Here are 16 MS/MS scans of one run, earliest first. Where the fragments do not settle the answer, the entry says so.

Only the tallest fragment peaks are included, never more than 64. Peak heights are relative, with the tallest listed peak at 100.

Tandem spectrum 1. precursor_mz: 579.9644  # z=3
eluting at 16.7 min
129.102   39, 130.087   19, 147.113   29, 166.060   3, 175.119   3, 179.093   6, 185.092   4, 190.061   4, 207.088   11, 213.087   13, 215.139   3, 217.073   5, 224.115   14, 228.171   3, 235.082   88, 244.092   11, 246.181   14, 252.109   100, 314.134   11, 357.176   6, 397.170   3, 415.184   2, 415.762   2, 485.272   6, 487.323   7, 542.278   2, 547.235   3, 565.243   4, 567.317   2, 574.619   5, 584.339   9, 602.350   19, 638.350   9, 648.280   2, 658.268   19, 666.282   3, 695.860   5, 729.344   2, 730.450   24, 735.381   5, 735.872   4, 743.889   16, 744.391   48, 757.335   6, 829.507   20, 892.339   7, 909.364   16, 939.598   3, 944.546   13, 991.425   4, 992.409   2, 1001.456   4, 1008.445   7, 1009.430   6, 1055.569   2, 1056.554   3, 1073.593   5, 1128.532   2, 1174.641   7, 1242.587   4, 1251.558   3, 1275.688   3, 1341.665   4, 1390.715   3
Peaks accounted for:
- 147.11: y1
- 246.18: y2
- 487.32: y4
- 602.35: y5
- 730.45: y6
- 829.51: y7
- 944.55: y8
- 743.89: y13++
- 252.11: b2
- 565.24: b5
- 666.28: b6
- 909.36: b8
- 1008.45: b9
- 1251.56: b11
- 129.10: y1-H2O
- 130.09: y1-NH3
- 228.17: y2-H2O
- 584.34: y5-H2O
- 1055.57: y9-NH3
- 735.38: y13-NH3++
- 235.08: b2-NH3
- 648.28: b6-H2O
- 892.34: b8-NH3
- 224.12: a2
- 185.09: PD-CO internal
- 213.09: PD internal
- 244.09: QD internal
- 314.13: PDT internal
- 357.18: DQL internal
- 415.18: PDTT internal
- 485.27: KDQL internal
- 658.27: PDTTQD internal
ID: NHPDTTQDVKDQLVK - 99%
Mods: none
Backbone bonds with an ion: 10 of 14
Species: Sordaria macrospora
Measured neutral mass: 1736.871 Da
Peptide ends: one end was not made by the enzyme

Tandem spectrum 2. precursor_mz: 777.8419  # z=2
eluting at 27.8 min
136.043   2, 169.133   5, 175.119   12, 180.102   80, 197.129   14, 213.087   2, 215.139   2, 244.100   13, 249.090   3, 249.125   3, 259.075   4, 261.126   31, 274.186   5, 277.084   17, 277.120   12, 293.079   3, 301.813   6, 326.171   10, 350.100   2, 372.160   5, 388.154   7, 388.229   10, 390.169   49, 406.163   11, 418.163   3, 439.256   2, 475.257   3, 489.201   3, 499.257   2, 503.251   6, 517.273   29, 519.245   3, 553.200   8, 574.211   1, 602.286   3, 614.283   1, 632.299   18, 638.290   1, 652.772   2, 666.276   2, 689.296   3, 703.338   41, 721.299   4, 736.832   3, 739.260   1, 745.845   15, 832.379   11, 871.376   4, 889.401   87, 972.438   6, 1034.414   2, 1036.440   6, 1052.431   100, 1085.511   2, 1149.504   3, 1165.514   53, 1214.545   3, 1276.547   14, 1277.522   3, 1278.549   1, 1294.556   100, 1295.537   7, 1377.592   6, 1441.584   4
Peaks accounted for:
- 175.12: y1
- 274.19: y2
- 388.23: y3
- 517.27: y4
- 632.30: y5
- 703.34: y6
- 832.38: y7
- 889.40: y8
- 1052.43: y9
- 1165.51: y10
- 1294.56: y11
- 1441.58: y12
- 721.30: y12++
- 261.13: b2
- 390.17: b3
- 503.25: b4
- 499.26: y4-H2O
- 614.28: y5-H2O
- 1034.41: y9-H2O
- 1276.55: y11-H2O
- 1277.52: y11-NH3
- 1377.59: y12-CH4SO
- 689.30: y12-CH4SO++
- 197.13: b2-CH4SO
- 326.17: b3-CH4SO
- 372.16: b3-H2O
- 439.26: b4-CH4SO
- 602.29: b5-CH4SO
- 475.26: a4
- 745.85: precursor-CH4SO++
- 249.09: M[Oxidation]E-CO internal
- 249.13: LM[Dioxidation]-CO internal
- 259.08: M[Oxidation]E-H2O internal
- 277.08: M[Oxidation]E internal
- 277.12: LM[Dioxidation] internal
- 350.10: M[Dioxidation]GE internal
- 388.15: ELM[Dioxidation]-H2O internal
- 406.16: ELM[Dioxidation] internal
- 553.20: M[Oxidation]ELM[Dioxidation] internal
ID: IM[Oxidation]ELM[Dioxidation]GEADENVR - 90%
Mods: oxidation on M2 and dioxidation on M5
Backbone bonds with an ion: 12 of 12
Species: Sordaria macrospora
Measured neutral mass: 1553.669 Da

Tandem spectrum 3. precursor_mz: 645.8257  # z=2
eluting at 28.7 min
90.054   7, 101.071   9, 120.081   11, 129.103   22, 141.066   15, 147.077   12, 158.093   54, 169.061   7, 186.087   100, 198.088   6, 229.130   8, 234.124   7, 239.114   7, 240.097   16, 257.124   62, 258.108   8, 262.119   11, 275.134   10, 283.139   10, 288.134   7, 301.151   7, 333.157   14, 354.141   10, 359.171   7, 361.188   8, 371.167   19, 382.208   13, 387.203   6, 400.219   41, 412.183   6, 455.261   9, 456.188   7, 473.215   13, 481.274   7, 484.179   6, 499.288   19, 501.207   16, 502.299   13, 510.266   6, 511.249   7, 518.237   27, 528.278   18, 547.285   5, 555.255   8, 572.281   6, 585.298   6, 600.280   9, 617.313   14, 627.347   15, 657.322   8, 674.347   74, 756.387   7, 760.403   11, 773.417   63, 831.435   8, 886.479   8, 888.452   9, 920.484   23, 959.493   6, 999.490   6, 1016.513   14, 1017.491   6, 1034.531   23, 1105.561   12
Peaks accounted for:
- 90.05: y1
- 147.08: y2
- 275.13: y3
- 502.30: y5
- 674.35: y7
- 773.42: y8
- 920.48: y9
- 1034.53: y10
- 1105.56: y11
- 186.09: b2
- 257.12: b3
- 371.17: b4
- 518.24: b5
- 617.31: b6
- 1016.51: b10
- 258.11: y3-NH3
- 657.32: y7-NH3
- 756.39: y8-NH3
- 1017.49: y10-NH3
- 169.06: b2-NH3
- 239.11: b3-H2O
- 240.10: b3-NH3
- 354.14: b4-NH3
- 501.21: b5-NH3
- 600.28: b6-NH3
- 999.49: b10-NH3
- 158.09: a2
- 229.13: a3
- 234.12: NF-CO internal
- 262.12: NF internal
- 301.15: GDK internal
- 333.16: ANF internal
- 361.19: NFV internal
- 400.22: VGDK internal
- 101.07: immonium Q
- 120.08: immonium F
ID: NAANFVGDKVQGA - 99%
Mods: none
Backbone bonds with an ion: 9 of 12
Species: Sordaria macrospora
Measured neutral mass: 1289.637 Da
Peptide ends: one end was not made by the enzyme

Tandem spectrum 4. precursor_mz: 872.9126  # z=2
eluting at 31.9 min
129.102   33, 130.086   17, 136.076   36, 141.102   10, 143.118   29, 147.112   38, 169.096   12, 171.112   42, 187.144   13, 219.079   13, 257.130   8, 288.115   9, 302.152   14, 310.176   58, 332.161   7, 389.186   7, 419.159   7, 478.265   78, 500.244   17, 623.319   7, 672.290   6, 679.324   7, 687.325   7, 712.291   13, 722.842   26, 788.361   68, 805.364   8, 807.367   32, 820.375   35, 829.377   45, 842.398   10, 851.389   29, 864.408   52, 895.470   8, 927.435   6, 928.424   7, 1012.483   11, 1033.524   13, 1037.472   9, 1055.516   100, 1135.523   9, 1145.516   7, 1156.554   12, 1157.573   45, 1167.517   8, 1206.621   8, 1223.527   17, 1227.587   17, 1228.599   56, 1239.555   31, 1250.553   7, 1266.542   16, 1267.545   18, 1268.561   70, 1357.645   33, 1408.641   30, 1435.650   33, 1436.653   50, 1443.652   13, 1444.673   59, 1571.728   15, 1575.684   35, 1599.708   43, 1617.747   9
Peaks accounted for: -
ID: unidentified
Measured neutral mass: 1743.811 Da

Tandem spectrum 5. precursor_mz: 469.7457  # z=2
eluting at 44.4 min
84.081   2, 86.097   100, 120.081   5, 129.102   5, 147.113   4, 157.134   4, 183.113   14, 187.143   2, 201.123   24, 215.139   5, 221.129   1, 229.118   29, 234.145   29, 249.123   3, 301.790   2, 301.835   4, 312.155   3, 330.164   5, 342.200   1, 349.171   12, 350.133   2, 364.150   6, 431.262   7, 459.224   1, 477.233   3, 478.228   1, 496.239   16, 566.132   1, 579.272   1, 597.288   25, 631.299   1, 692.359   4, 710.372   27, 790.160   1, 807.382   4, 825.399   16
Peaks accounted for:
- 147.11: y1
- 234.15: y2
- 349.17: y3
- 496.24: y4
- 597.29: y5
- 710.37: y6
- 825.40: y7
- 229.12: b2
- 342.20: b3
- 129.10: y1-H2O
- 478.23: y4-H2O
- 579.27: y5-H2O
- 692.36: y6-H2O
- 807.38: y7-H2O
- 201.12: a2
- 187.14: LT-CO internal
- 215.14: LT internal
- 221.13: TF-CO internal
- 249.12: TF internal
- 312.16: DLT-H2O internal
- 330.16: DLT internal
- 350.13: FDS internal
- 364.15: TFD internal
- 477.23: DLTF internal
- 84.08: immonium K-NH3
- 86.10: immonium L/I
- 120.08: immonium F
ID: LDLTFDSK - 99%
Mods: none
Backbone bonds with an ion: 7 of 7
Species: Sordaria macrospora
Measured neutral mass: 937.477 Da
Peptide ends: one end was not made by the enzyme

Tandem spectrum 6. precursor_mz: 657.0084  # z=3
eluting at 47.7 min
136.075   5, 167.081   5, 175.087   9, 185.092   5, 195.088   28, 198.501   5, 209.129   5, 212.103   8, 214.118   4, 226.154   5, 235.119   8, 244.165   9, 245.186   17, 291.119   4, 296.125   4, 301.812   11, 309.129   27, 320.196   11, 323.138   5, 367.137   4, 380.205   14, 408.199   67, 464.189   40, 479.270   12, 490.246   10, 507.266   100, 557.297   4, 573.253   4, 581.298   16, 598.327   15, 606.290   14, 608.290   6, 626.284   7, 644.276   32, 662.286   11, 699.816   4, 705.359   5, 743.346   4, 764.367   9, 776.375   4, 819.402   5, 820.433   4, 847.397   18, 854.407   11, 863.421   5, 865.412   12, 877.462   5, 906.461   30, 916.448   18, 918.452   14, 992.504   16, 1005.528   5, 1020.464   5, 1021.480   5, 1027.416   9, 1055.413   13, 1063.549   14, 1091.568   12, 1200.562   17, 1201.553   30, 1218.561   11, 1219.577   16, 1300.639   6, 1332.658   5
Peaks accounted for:
- 245.19: y2
- 906.46: y8
- 1005.53: y9
- 195.09: b2
- 309.13: b3
- 408.20: b4
- 507.27: b5
- 865.41: b9
- 1063.55: b11
- 291.12: b3-H2O
- 490.25: b5-NH3
- 847.40: b9-H2O
- 854.41: b17-NH3++
- 380.21: a4
- 479.27: a5
- 167.08: PS-H2O internal
- 185.09: PS internal
- 214.12: NV internal
- 235.12: PH internal
- 367.14: HND internal
- 464.19: PHND internal
- 662.29: PHNDPT internal
ID: GHNVVPSSSVVPHNDPTLL - 90%
Mods: none
Backbone bonds with an ion: 8 of 18
Species: Sordaria macrospora
Measured neutral mass: 1968.003 Da
Peptide ends: one end was not made by the enzyme

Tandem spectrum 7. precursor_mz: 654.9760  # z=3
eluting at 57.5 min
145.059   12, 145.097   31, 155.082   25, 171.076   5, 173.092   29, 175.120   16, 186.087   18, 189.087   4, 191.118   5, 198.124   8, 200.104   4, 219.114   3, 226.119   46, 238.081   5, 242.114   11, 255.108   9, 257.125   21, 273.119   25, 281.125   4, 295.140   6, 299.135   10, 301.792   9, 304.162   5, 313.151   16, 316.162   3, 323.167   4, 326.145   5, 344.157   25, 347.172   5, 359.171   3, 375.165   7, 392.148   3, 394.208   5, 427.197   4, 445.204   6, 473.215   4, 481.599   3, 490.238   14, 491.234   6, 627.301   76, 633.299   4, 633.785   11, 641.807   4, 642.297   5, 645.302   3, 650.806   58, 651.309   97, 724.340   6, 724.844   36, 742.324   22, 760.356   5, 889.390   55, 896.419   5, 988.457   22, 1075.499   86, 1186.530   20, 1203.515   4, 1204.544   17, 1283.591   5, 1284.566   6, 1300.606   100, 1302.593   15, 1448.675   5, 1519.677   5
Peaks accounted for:
- 175.12: y1
- 304.16: y2
- 490.24: y3
- 627.30: y4
- 742.32: y5
- 889.39: y6
- 988.46: y7
- 1075.50: y8
- 1300.61: y10
- 650.81: y10++
- 724.34: y11++
- 173.09: b2
- 445.20: b5
- 760.36: b8
- 473.22: y3-NH3
- 1186.53: y9-NH3
- 1283.59: y10-NH3
- 641.81: y10-H2O++
- 642.30: y10-NH3++
- 155.08: b2-H2O
- 242.11: b3-H2O
- 299.14: b4-H2O
- 427.20: b5-H2O
- 645.30: b7-H2O
- 1204.54: b12-NH3
- 145.10: a2
- 145.06: SG internal
- 171.08: TS-H2O internal
- 186.09: GQ internal
- 189.09: TS internal
- 191.12: AF-CO internal
- 198.12: PQ-CO internal
- 200.10: QA internal
- 219.11: AF internal
- 226.12: PQ internal
- 255.11: SGQ-H2O internal
- 257.13: GQA internal
- 273.12: SGQ internal
- 295.14: PQS-H2O internal
- 313.15: PQS internal
- 316.16: AFP internal
- 344.16: SGQA internal
- 347.17: QAF internal
ID: ATSGQAFPQSVFDHWER - 99%
Mods: none
Backbone bonds with an ion: 13 of 16
Species: Sordaria macrospora
Measured neutral mass: 1961.906 Da
Peptide ends: one end was not made by the enzyme

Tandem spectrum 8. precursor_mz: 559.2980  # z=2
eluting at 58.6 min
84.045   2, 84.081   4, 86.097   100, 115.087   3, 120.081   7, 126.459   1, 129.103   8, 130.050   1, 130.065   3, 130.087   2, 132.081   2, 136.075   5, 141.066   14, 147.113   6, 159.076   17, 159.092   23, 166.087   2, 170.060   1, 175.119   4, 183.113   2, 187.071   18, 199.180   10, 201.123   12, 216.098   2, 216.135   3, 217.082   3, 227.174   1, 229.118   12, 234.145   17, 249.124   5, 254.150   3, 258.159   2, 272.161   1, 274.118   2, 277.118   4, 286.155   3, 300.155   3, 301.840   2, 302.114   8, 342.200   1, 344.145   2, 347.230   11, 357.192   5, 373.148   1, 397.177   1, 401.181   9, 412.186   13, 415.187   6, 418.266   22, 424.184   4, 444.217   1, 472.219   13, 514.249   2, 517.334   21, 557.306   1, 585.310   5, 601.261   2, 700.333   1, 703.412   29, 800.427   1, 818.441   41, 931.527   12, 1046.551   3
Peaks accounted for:
- 147.11: y1
- 234.15: y2
- 347.23: y3
- 418.27: y4
- 517.33: y5
- 703.41: y6
- 818.44: y7
- 931.53: y8
- 1046.55: y9
- 187.07: b2
- 300.16: b3
- 601.26: b5
- 700.33: b6
- 129.10: y1-H2O
- 130.09: y1-NH3
- 216.14: y2-H2O
- 800.43: y7-H2O
- 159.08: a2
- 272.16: a3
- 183.11: LS-H2O internal
- 201.12: LS internal
- 229.12: DI internal
- 258.16: WV-CO internal
- 274.12: DW-CO internal
- 286.16: WV internal
- 302.11: DW internal
- 344.15: DID internal
- 357.19: WVA internal
- 401.18: DWV internal
- 472.22: DWVA internal
- 84.08: immonium K-NH3
- 86.10: immonium L/I
- 159.09: immonium W
ID: ADIDWVALSK - 99%
Mods: none
Backbone bonds with an ion: 9 of 9
Species: Sordaria macrospora
Measured neutral mass: 1116.581 Da
Peptide ends: one end was not made by the enzyme

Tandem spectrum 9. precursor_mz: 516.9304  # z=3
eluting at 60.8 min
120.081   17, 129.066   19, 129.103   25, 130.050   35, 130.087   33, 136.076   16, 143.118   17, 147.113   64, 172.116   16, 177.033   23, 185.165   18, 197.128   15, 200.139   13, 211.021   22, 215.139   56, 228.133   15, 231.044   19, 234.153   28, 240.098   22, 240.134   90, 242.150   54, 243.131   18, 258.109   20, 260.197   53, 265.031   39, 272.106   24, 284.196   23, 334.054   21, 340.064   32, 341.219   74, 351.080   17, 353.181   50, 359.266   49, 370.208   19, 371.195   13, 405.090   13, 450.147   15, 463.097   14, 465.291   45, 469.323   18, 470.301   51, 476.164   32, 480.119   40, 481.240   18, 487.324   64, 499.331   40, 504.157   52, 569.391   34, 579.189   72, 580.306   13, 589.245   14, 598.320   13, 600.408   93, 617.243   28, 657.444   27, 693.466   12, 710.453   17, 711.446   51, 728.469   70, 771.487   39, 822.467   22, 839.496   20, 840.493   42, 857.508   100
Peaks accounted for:
- 147.11: y1
- 260.20: y2
- 359.27: y3
- 487.32: y4
- 600.41: y5
- 728.47: y6
- 857.51: y7
- 480.12: b2
- 579.19: b3
- 129.10: y1-H2O
- 130.09: y1-NH3
- 470.30: y4-NH3
- 711.45: y6-NH3
- 839.50: y7-H2O
- 341.22: IQV internal
- 353.18: LEQ-H2O internal
- 370.21: QIQ internal
- 371.20: LEQ internal
ID: AC[Glutathione]VLEQIQVLK - 90%
Mods: glutathionylation on C2
Backbone bonds with an ion: 9 of 10
Species: Sordaria macrospora
Measured neutral mass: 1547.769 Da

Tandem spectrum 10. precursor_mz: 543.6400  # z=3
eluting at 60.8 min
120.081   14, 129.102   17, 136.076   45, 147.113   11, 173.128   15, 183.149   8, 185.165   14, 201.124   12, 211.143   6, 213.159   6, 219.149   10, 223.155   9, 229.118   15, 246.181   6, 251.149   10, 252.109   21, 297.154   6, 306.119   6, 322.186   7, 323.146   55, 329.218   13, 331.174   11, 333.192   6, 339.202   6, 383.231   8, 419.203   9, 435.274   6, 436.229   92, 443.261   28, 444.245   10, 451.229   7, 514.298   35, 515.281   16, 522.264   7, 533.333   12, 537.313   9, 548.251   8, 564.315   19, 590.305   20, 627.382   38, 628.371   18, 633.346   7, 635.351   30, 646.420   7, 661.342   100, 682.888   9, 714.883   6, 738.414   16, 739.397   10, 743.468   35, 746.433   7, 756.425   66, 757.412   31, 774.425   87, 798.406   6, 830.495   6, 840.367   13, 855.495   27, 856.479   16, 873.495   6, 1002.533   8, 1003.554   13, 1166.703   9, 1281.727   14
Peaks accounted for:
- 147.11: y1
- 246.18: y2
- 329.22: y3
- 443.26: y4
- 514.30: y5
- 627.38: y6
- 756.43: y7
- 855.50: y8
- 252.11: b2
- 323.15: b3
- 436.23: b4
- 590.31: b6
- 661.34: b7
- 331.17: b7++
- 774.43: b8
- 873.50: b9
- 1002.53: b10
- 129.10: y1-H2O
- 738.41: y7-H2O
- 739.40: y7-NH3
- 306.12: b3-NH3
- 419.20: b4-NH3
- 633.35: a7
- 746.43: a8
- 183.15: IP-CO internal
- 185.17: LV-CO internal
- 201.12: VE-CO internal
- 211.14: IP internal
- 213.16: LV internal
- 229.12: VE internal
- 297.15: NT[Dehydrated]V internal
- 322.19: HAI internal
- 339.20: AIPG internal
ID: NHAIPGALVELANT[Dehydrated]VK - 90%
Mods: dehydration on T14
Backbone bonds with an ion: 13 of 15
Species: Sordaria macrospora
Measured neutral mass: 1627.898 Da

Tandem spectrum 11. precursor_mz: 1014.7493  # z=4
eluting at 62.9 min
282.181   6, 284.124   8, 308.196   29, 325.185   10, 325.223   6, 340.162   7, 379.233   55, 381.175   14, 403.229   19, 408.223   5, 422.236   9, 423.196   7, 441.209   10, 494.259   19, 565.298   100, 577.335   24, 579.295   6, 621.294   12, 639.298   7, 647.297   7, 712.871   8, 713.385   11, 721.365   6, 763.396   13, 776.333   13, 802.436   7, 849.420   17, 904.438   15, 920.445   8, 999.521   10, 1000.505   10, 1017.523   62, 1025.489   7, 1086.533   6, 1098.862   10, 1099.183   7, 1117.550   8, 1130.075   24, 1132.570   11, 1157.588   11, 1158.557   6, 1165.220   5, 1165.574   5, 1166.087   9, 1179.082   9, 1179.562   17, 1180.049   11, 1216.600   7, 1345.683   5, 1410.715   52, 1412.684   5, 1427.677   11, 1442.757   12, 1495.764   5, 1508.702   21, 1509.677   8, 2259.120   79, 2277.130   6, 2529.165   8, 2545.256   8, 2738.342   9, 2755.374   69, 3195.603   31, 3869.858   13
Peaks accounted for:
- 403.23: y3
- 647.30: y5
- 776.33: y6
- 904.44: y7
- 1017.52: y8
- 1508.70: y13
- 1179.08: y21++
- 2529.17: y23
- 3869.86: y36
- 284.12: b3
- 381.18: b4
- 494.26: b5
- 565.30: b6
- 763.40: b8
- 999.52: y8-H2O
- 1000.51: y8-NH3
- 1086.53: y9-H3PO4
- 1157.59: y10-H3PO4
- 579.30: y10-H3PO4++
- 1410.72: y13-H3PO4
- 2259.12: y21-H3PO4
- 1130.08: y21-H3PO4++
- 1165.57: y22-H3PO4++
- 2545.26: y24-H3PO4
- 2738.34: y25-H2O
- 2755.37: y26-H3PO4
- 3195.60: y30-H3PO4
- 282.18: PIA internal
- 308.20: PPI internal
- 325.19: PLN internal
- 340.16: PQN internal
- 379.23: PPIA internal
- 441.21: TPQN internal
- 577.34: PPIAPT internal
ID: ADPPIAPTPQNTPLNTAPISSHAQQPGVAS[Phospho]IKEEDLDR - 95%
Mods: phosphorylation on S30
Backbone bonds with an ion: 14 of 37
Species: Sordaria macrospora
Measured neutral mass: 4054.968 Da

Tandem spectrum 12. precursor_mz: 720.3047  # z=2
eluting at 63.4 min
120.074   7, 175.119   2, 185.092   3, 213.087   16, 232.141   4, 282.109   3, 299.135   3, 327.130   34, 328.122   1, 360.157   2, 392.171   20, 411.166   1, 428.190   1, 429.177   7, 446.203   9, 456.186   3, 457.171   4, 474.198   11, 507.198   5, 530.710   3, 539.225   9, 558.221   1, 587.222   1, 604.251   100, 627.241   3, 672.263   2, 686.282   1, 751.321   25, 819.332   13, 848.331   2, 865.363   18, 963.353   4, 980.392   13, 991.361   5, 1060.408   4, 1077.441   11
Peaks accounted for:
- 175.12: y1
- 232.14: y2
- 392.17: y3
- 507.20: y4
- 604.25: y5
- 751.32: y6
- 865.36: y7
- 980.39: y8
- 1077.44: y9
- 539.23: y9++
- 587.22: y5-NH3
- 848.33: y7-NH3
- 1060.41: y9-NH3
- 530.71: y9-NH3++
- 558.22: b5-NH3
- 672.26: b6-NH3
- 819.33: b7-NH3
- 185.09: PD-CO internal
- 213.09: PD internal
- 327.13: PDN internal
- 360.16: FPD internal
- 474.20: FPDN internal
- 686.28: PDNFPD internal
ID: QSFPDNFPDC[Carbamidomethyl]GR - 99%
Mods: carbamidomethylation on C10
Backbone bonds with an ion: 9 of 11
Species: Sordaria macrospora
Measured neutral mass: 1438.595 Da
Peptide ends: one end was not made by the enzyme

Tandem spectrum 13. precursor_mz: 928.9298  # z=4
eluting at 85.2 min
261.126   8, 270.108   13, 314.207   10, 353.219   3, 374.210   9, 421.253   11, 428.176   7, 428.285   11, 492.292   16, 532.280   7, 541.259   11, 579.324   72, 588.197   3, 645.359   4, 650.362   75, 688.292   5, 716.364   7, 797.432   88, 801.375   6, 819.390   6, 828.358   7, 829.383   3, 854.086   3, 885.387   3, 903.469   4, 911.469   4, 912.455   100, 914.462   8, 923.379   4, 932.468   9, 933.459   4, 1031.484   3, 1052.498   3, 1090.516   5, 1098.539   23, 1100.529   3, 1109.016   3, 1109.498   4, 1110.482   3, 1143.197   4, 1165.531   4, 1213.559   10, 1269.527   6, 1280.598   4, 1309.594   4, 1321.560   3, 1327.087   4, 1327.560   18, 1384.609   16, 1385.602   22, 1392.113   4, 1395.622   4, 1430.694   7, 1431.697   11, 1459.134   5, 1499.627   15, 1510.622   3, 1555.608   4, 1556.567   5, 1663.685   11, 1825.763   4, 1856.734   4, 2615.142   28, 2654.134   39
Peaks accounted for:
- 421.25: y3
- 492.29: y4
- 579.32: y5
- 650.36: y6
- 797.43: y7
- 912.46: y8
- 1098.54: y9
- 1213.56: y10
- 1384.61: y12
- 1499.63: y13
- 1825.76: y15
- 1327.09: y23++
- 819.39: b8
- 932.47: b9
- 2615.14: b24
- 1309.59: y11-H2O
- 1269.53: y22-H2O++
- 270.11: b3-H2O
- 428.18: b5-H2O
- 541.26: b6-H2O
- 688.29: b7-H2O
- 801.38: b8-H2O
- 914.46: b9-H2O
- 1392.11: b25-H2O++
- 261.13: LM[Oxidation] internal
- 374.21: LM[Oxidation]I internal
- 1385.60: y12 isotope
ID: GTESALM[Oxidation]IIKPTADDAEKYYN[Deamidated]GNDWDFASAFVR - 80% or GTESALM[Oxidation]IIKPTADDAEKYYNGN[Deamidated]DWDFASAFVR - 10%
The doubt is over which residue is modified.
Species: Sordaria macrospora
Measured neutral mass: 3711.690 Da

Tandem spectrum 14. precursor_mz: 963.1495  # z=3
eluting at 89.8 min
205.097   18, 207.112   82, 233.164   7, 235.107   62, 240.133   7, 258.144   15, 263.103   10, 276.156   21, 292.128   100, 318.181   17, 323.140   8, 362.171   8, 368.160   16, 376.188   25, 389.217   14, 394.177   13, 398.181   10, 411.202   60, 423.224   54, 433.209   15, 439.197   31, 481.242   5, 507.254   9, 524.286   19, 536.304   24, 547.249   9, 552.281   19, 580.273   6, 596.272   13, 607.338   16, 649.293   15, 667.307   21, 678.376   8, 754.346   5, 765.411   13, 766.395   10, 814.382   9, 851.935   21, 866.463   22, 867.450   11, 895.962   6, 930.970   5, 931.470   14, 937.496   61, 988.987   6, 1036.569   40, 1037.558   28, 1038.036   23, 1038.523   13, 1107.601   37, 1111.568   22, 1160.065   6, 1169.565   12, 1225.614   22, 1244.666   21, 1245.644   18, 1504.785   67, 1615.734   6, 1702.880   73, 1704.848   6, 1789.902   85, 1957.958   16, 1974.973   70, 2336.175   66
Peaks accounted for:
- 276.16: y2
- 423.22: y3
- 536.30: y4
- 607.34: y5
- 678.38: y6
- 765.41: y7
- 866.46: y8
- 937.50: y9
- 1036.57: y10
- 1107.60: y11
- 1244.67: y12
- 1504.79: y14
- 1702.88: y16
- 851.94: y16++
- 1789.90: y17
- 930.97: y18++
- 1974.97: y19
- 2336.18: y22
- 235.11: b2
- 292.13: b3
- 439.20: b4
- 552.28: b5
- 667.31: b6
- 814.38: b7
- 258.14: y2-H2O
- 1957.96: y19-NH3
- 1160.07: y22-NH3++
- 649.29: b6-H2O
- 207.11: a2
- 411.20: a4
- 524.29: a5
- 205.10: GF internal
- 263.10: DF internal
- 318.18: GFL internal
- 362.17: DFV internal
- 368.16: YGF internal
- 376.19: FLD internal
- 398.18: PYH internal
- 433.21: GFLD internal
- 481.24: YGFL internal
ID: AYGFLDFVNASPTPYHAVATSAALFEK - 99%
Mods: none
Backbone bonds with an ion: 22 of 26
Species: Sordaria macrospora
Measured neutral mass: 2886.427 Da
Peptide ends: one end was not made by the enzyme

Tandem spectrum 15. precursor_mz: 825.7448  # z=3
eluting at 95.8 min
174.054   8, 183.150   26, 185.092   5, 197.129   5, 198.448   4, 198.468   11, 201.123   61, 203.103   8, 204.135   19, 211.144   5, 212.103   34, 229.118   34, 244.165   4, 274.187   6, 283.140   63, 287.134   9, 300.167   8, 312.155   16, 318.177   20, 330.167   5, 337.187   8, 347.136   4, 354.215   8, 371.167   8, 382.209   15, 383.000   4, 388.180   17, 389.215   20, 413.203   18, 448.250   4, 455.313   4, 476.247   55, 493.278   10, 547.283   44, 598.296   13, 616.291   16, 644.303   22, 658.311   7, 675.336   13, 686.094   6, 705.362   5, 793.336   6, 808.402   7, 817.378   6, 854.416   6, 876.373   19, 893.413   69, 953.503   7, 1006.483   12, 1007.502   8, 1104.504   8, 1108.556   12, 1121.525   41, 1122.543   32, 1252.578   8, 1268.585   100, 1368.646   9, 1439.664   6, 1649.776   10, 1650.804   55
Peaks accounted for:
- 204.14: y2
- 318.18: y3
- 389.22: y4
- 476.25: y5
- 547.28: y6
- 675.34: y7
- 893.41: y8
- 1006.48: y9
- 1121.53: y10
- 1268.59: y11
- 1649.78: y15
- 229.12: b2
- 330.17: b3
- 616.29: b6
- 1108.56: b11
- 300.17: y3-H2O
- 658.31: y7-NH3
- 876.37: y8-NH3
- 1104.50: y10-NH3
- 312.16: b3-H2O
- 413.20: b4-H2O
- 201.12: a2
- 183.15: PI-CO internal
- 185.09: TT-H2O internal
- 203.10: TT internal
- 211.14: PI internal
- 212.10: PN internal
- 283.14: GQP internal
- 287.13: TGQ internal
- 347.14: W[Dioxidation]Q internal
- 382.21: PNAV internal
- 388.18: TTGQ internal
- 493.28: PIPNA internal
- 644.30: PNAVFD internal
ID: DITTGQPIPNAVFDIW[Dioxidation]QASANGK - 90%
Mods: dioxidation on W16
Backbone bonds with an ion: 15 of 22
Species: Sordaria macrospora
Measured neutral mass: 2474.213 Da

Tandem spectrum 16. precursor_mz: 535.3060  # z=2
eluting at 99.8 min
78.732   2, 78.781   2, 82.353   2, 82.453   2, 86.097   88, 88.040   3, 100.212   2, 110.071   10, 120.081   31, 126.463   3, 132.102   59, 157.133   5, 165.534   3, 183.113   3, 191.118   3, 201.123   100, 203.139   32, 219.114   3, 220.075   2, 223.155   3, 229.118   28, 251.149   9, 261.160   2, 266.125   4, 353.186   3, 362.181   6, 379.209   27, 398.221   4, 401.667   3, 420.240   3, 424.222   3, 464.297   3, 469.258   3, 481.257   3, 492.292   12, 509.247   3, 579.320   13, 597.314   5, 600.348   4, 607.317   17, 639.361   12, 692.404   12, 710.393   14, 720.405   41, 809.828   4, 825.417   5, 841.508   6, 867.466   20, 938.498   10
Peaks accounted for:
- 132.10: y1
- 203.14: y2
- 600.35: y5
- 841.51: y7
- 229.12: b2
- 607.32: b5
- 720.41: b6
- 867.47: b7
- 938.50: b8
- 88.04: a1
- 201.12: a2
- 579.32: a5
- 692.40: a6
- 191.12: FA-CO internal
- 219.11: FA internal
- 223.16: HL-CO internal
- 251.15: HL internal
- 261.16: LF internal
- 266.13: QH internal
- 379.21: LQH internal
- 398.22: HLF internal
- 469.26: HLFA internal
- 492.29: LLQH internal
- 86.10: immonium L/I
- 110.07: immonium H
- 120.08: immonium F
ID: DLLQHLFAL - 98%
Mods: none
Backbone bonds with an ion: 6 of 8
Measured neutral mass: 1068.597 Da
Peptide ends: one end was not made by the enzyme

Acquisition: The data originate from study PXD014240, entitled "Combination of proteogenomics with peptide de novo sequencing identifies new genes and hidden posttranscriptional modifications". Sample from Sordaria macrospora. Digestion of the proteins employed trypsin.